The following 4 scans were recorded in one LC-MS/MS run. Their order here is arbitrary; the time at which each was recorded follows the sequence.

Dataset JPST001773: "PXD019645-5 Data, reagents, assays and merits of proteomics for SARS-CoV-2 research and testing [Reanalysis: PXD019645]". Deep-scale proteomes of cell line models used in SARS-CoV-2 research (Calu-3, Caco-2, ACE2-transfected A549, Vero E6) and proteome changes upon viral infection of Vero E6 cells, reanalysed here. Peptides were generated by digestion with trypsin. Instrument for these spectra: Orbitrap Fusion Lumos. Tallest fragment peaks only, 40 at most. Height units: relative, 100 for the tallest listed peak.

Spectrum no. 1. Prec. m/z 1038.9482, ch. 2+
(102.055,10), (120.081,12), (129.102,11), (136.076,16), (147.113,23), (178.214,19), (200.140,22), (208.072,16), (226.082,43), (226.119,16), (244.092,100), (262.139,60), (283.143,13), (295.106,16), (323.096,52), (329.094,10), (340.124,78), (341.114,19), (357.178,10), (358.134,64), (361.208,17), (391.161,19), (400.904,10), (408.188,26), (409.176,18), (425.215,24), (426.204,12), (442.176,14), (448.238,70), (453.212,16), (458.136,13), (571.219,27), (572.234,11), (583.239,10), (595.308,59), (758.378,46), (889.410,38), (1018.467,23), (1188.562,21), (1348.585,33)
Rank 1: ENNIEEC[Carbamidomethyl]GLEMYFSVDK - 99%
Peak annotations:
| m/z | ion |
|---|---|
| 102.06 | a1 |
| 120.08 | immonium F |
| 129.10 | y1-H2O |
| 136.08 | immonium Y |
| 147.11 | y1 |
| 226.08 | b2-H2O |
| 244.09 | b2 |
| 262.14 | y2 |
| 340.12 | b3-H2O |
| 341.11 | b3-NH3 |
| 357.18 | internal NIE |
| 358.13 | b3 |
| 361.21 | y3 |
| 442.18 | internal MYF |
| 448.24 | y4 |
| 453.21 | b4-H2O |
| 571.22 | internal EMYF |
| 583.24 | b5-NH3 |
| 595.31 | y5 |
| 758.38 | y6 |
| 889.41 | y7 |
| 1188.56 | y10 |
| 1348.59 | y11 |
Recorded at 14.4 min

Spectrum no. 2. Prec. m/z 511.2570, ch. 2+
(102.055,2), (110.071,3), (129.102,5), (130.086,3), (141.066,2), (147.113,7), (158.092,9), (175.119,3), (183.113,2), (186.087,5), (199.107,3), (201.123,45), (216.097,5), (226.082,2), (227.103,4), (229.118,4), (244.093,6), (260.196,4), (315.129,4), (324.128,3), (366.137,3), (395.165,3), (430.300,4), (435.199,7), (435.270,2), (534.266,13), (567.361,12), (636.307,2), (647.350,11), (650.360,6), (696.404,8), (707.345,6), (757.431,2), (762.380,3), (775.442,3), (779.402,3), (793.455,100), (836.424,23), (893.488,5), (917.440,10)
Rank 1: NAGENTFLR - 99%
Peak annotations:
| m/z | ion |
|---|---|
| 102.06 | immonium E |
| 158.09 | a2 |
| 175.12 | y1 |
| 186.09 | b2 |
| 226.08 | b3-NH3 |
| 435.27 | y3 |
| 650.36 | y5 |
| 762.38 | y6-NH3 |
| 779.40 | y6 |
| 836.42 | y7 |
Recorded at 6.5 min

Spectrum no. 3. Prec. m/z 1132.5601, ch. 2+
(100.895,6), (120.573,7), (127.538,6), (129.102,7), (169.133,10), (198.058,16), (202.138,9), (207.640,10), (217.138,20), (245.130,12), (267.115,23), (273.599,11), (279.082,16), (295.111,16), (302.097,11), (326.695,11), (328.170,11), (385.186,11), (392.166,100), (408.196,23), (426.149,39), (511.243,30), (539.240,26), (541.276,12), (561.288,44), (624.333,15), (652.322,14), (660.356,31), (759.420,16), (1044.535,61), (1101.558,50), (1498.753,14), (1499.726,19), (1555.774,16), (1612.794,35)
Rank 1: IMM[Oxidation]FIGGPATQGPGMVVGDELK - 95%
Peak annotations:
| m/z | ion |
|---|---|
| 129.10 | y1-H2O |
| 217.14 | a2 |
| 245.13 | b2 |
| 267.12 | internal M[Oxidation]F-CO |
| 279.08 | internal MM[Oxidation] |
| 295.11 | internal M[Oxidation]F |
| 302.10 | internal GDE |
| 328.17 | b3-CH4SO |
| 385.19 | internal PGMV |
| 392.17 | b3 |
| 408.20 | internal M[Oxidation]FI |
| 426.15 | internal MM[Oxidation]F |
| 511.24 | a4 |
| 539.24 | b4 |
| 541.28 | internal PGMVVG |
| 561.29 | y5 |
| 652.32 | b5 |
| 660.36 | y6 |
| 759.42 | y7 |
| 1044.54 | y10 |
| 1101.56 | y11 |
| 1498.75 | y15 |
| 1555.77 | y16 |
| 1612.79 | y17 |
Recorded at 14.4 min

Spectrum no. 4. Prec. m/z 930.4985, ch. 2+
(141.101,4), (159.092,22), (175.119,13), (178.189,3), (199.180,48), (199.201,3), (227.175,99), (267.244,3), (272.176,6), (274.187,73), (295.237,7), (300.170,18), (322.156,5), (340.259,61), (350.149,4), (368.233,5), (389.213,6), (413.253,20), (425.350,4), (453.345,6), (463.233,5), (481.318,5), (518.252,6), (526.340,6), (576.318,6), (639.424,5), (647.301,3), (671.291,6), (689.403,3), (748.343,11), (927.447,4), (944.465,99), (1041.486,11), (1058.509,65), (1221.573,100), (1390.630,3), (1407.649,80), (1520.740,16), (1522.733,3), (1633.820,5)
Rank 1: LILLWYNPVTEEDVR - 99%
Peak annotations:
| m/z | ion |
|---|---|
| 159.09 | immonium W |
| 175.12 | y1 |
| 199.18 | a2 |
| 227.18 | b2 |
| 272.18 | internal LW-CO |
| 274.19 | y2 |
| 300.17 | internal LW |
| 322.16 | internal WY-CO |
| 340.26 | b3 |
| 350.15 | internal WY |
| 389.21 | y3 |
| 413.25 | internal LLW |
| 425.35 | a4 |
| 453.35 | b4 |
| 463.23 | internal LWY |
| 518.25 | y4 |
| 526.34 | internal ILLW |
| 576.32 | internal LLWY |
| 639.42 | b5 |
| 647.30 | y5 |
| 671.29 | internal PVTEED |
| 748.34 | y6 |
| 927.45 | y8-NH3 |
| 944.47 | y8 |
| 1041.49 | y9-NH3 |
| 1058.51 | y9 |
| 1221.57 | y10 |
| 1390.63 | y11-NH3 |
| 1407.65 | y11 |
| 1520.74 | y12 |
| 1633.82 | y13 |
Recorded at 16.2 min